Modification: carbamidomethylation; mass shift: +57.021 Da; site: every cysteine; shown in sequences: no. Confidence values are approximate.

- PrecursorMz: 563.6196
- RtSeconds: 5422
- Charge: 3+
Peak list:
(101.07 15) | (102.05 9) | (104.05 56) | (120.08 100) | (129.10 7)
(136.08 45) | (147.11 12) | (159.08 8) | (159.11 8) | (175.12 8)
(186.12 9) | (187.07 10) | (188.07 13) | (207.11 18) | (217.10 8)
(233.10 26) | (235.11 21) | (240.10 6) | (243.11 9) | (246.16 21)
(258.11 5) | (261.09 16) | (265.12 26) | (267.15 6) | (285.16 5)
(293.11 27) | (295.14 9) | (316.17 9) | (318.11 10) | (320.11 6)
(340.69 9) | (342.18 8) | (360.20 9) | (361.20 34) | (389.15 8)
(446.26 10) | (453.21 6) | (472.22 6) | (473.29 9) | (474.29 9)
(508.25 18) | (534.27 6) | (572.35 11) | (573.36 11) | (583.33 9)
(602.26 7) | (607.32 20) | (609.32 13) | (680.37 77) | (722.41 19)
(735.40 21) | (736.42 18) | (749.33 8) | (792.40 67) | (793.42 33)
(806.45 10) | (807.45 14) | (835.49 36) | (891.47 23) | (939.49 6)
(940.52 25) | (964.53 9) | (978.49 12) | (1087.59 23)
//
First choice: MEQNVFFLPHEGLK
Match probability: 99%
PTMs: none
Bonds covered: 9 of 13
Order not shown by the fragments: M1-E2, N4-V5, F7-L8, G12-L13
Ion assignments:
101.07	imm. Q
102.05	imm. E
104.05	imm. M
120.08	imm. F
129.10	y1-H2O
147.11	y1
159.11	y3^2
233.10	a2
261.09	b2
340.69	y6^2
342.18	internal QNV
389.15	b3
446.26	y4
534.27	internal PHEGL
583.33	y5
602.26	b5
680.37	y6
749.33	b6
940.52	y8
1087.59	y9
Probably co-isolated: FSVGQVFDAR [z=2] - y1 175.12, b2 235.11, y2 246.16, y4 508.25, y5 607.32, y7 792.40, y8 891.47

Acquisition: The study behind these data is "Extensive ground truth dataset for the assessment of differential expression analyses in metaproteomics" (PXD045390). The protease used was trypsin. Peptides were fragmented with HCD and the spectra were recorded on Orbitrap Exploris 480.